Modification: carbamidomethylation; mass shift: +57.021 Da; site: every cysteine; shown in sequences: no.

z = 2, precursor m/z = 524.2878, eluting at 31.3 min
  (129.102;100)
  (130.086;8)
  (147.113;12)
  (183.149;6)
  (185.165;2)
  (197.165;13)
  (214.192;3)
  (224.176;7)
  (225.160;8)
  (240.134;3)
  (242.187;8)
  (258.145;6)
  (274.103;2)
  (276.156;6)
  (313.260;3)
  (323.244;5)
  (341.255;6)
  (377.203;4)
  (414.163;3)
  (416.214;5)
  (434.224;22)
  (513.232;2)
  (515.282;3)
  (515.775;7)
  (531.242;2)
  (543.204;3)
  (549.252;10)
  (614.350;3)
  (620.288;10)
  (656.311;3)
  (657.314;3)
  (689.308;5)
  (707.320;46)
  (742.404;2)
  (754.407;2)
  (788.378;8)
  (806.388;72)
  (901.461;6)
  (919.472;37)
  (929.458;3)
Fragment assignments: 147.113 (y1); 276.156 (y2); 377.203 (y3); 434.224 (y4); 549.252 (y5); 620.288 (y6); 707.320 (y7); 806.388 (y8); 919.472 (y9); 242.187 (b2); 341.255 (b3); 614.350 (b6); 901.461 (b9); 129.102 (y1-H2O); 130.086 (y1-NH3); 258.145 (y2-H2O); 416.214 (y4-H2O); 531.242 (y5-H2O); 689.308 (y7-H2O); 788.378 (y8-H2O); 224.176 (b2-H2O); 225.160 (b2-NH3); 323.244 (b3-H2O); 754.407 (b8-H2O); 214.192 (a2); 313.260 (a3); 515.282 (precursor-H2O 2+); 515.775 (precursor-NH3 2+); 274.103 (internal-SAD)
Plausible peptides:
* KLVSADGTEK: near certain
Formula: C44H78N12O17 | Explained intensity: 90% | Precursor neutral mass: 1046.561 Da | Peptide ends: one end was not made by the enzyme

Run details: Proteolysis: trypsin. The instrument was Orbitrap Exploris 480, and the fragmentation method was HCD.